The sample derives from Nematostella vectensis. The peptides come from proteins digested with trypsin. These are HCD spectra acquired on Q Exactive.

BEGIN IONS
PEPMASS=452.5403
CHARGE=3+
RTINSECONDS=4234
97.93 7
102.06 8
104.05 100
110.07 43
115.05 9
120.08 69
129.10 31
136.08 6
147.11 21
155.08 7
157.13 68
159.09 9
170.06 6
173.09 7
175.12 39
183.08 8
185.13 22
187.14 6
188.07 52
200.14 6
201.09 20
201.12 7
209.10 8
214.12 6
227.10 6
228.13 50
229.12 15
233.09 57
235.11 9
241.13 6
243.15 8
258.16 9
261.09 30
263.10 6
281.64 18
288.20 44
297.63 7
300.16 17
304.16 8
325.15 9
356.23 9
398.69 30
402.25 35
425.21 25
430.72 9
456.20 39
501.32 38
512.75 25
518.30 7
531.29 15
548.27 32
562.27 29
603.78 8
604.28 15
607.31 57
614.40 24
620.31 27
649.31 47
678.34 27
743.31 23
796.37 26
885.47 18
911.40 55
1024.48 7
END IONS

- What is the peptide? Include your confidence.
  MEALDFSHSYR
Confidence: 99%
Could also be: none close

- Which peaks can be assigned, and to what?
  y1+ 175.12
y3+ 425.21
y4+ 562.27
y4++ 281.64
y5+ 649.31
y5++ 325.15
y6+ 796.37
y6++ 398.69
y7+ 911.40
y7++ 456.20
y8+ 1024.48
y8++ 512.75
y9++ 548.27
b2+ 261.09
y10-H2O++ 603.78
y10-NH3++ 604.28
a2+ 233.09
internal-AL-CO 157.13
internal-EA-CO 173.09
internal-EA-H2O 183.08
internal-AL 185.13
internal-EA 201.09
internal-LD-CO 201.12
internal-LD 229.12
internal-FS 235.11
internal-DF 263.10
internal-ALD 300.16
imm. E 102.06
imm. M 104.05
imm. H 110.07
imm. F 120.08
imm. Y 136.08

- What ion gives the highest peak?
  The peak at m/z 104.05 is imm. M: the immonium ion of methionine.

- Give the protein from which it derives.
  Ferrochelatase (NEMVEDRAFT_v1g186132, A7S629), residues 272 to 282 (not unique: other genes encoding it, 1).